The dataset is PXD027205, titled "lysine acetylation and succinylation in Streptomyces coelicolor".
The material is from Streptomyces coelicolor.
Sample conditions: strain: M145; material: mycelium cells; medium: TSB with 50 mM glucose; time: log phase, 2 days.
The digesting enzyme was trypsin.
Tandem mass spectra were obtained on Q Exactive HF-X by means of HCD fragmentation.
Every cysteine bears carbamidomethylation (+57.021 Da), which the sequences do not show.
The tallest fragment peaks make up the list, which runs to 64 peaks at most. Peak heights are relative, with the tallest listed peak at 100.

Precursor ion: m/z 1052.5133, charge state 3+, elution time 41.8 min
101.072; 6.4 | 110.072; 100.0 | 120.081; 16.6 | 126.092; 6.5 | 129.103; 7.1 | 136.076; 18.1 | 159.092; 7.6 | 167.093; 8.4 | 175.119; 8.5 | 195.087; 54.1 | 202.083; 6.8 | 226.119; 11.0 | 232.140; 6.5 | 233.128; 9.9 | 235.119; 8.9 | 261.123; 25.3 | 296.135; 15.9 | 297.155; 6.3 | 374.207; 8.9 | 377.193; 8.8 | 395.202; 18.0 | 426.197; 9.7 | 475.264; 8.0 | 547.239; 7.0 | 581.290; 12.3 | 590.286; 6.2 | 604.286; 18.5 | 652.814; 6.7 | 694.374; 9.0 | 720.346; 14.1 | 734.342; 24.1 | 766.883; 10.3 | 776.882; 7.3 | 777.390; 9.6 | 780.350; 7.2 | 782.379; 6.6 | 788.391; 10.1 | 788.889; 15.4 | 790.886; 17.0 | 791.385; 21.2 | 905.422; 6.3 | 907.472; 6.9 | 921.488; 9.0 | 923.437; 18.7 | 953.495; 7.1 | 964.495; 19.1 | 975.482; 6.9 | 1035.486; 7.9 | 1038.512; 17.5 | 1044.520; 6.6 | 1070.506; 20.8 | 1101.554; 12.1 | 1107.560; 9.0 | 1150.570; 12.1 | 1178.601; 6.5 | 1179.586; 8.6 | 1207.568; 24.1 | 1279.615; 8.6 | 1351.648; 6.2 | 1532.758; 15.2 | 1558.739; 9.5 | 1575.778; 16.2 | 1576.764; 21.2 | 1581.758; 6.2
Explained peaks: 101.072 immonium Q, 110.072 immonium H, 120.081 immonium F, 136.076 immonium Y, 159.092 immonium W, 167.093 a2, 175.119 y1, 195.087 b2, 226.119 PQ internal, 232.140 y2, 233.128 PY-CO internal, 235.119 HP internal, 261.123 PY internal, 296.135 b3, 297.155 PQA internal, 374.207 PYL internal, 377.193 b4-H2O, 395.202 b4, 426.197 PQAE internal, 475.264 y5, 581.290 b5, 604.286 b10²⁺, 652.814 b11²⁺, 694.374 b6, 734.342 b12²⁺, 782.379 b13-NH3²⁺, 788.391 y15²⁺, 788.889 y15²⁺ 13C, 790.886 b13²⁺, 791.385 b7-NH3, 905.422 b8-H2O, 907.472 y9, 923.437 b8, 964.495 y10, 1070.506 b9, 1150.570 y11, 1207.568 b10, 1279.615 y12, 1558.739 y15-NH3, 1575.778 y15
Leading candidate: HGTVWINDFHPYLPQAEWGGFGK[Carbamyl]SGVGR 85%
PTMs: carbamylation on K23 | Molecular formula: C146H203N41O39 | Intensity explained: 74% | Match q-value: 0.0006 | Protein's organism: Streptomyces coelicolor | Neutral mass: 3154.518 Da | Order taken from the database: H1-G2, N7-D8, P14-A16, G20-K23, S24-V26